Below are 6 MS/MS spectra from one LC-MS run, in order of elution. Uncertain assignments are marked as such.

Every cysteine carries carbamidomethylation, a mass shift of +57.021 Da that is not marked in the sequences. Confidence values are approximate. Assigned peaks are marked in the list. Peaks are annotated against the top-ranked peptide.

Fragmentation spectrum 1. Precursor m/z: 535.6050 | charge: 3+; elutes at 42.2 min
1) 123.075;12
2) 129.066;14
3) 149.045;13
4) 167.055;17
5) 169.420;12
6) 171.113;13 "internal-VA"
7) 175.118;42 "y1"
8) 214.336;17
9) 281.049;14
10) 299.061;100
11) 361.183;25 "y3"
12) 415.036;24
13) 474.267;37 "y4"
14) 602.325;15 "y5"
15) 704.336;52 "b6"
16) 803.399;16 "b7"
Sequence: YRPSAEVAEQLGER, 0.90

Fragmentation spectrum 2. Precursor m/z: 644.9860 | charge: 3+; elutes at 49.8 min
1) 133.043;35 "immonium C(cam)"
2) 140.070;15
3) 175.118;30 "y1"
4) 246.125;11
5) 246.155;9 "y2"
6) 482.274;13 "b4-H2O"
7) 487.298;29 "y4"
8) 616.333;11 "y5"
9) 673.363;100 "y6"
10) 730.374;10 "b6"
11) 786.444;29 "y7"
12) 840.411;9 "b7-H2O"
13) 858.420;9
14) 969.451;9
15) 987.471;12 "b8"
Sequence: ETLRTEQECLGELQAR, 0.99

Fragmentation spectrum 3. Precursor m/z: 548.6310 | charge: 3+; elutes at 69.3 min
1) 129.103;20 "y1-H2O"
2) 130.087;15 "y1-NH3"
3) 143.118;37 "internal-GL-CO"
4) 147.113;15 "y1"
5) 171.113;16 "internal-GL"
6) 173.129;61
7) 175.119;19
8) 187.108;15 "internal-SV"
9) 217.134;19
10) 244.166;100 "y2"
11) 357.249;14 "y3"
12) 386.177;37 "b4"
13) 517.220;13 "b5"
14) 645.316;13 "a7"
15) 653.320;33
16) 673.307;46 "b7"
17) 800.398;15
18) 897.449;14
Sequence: GRGDMVGLDSSVILPK, 0.90

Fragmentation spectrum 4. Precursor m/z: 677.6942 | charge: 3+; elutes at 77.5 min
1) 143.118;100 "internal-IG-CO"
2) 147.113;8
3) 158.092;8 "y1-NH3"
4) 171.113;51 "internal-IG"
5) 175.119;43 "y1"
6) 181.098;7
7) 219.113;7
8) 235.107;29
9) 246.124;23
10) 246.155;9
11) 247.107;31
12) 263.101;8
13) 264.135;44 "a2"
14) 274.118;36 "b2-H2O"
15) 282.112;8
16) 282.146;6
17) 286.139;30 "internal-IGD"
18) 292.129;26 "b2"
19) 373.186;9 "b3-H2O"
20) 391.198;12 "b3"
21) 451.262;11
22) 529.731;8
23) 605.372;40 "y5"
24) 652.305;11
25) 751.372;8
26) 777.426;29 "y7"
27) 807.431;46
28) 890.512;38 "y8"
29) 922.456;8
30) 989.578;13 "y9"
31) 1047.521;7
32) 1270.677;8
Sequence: QYVPTTASGHVIGDGILFR, 0.90

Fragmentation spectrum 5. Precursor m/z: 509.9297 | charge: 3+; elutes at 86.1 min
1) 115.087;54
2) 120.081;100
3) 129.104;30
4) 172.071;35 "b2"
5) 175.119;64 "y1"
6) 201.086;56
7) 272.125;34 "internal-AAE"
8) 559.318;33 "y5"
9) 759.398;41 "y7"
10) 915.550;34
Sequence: GNAAAEAIAAEAEALR, 0.90

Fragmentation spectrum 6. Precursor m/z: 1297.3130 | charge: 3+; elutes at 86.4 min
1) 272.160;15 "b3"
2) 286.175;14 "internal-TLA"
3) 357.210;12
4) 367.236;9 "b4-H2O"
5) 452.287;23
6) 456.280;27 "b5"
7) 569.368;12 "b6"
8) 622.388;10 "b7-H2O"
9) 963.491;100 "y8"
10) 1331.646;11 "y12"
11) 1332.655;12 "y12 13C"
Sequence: AVTLALASADVSPDDVTHINAHATSTPVGDPNEYTALR, 0.60

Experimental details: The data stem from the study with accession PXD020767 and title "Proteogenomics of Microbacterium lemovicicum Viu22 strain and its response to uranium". The sample was sourced from Microbacterium sp. LEw-1055. Sample conditions: strain: Viu22. enzyme=trypsin. Run on Q Exactive HF.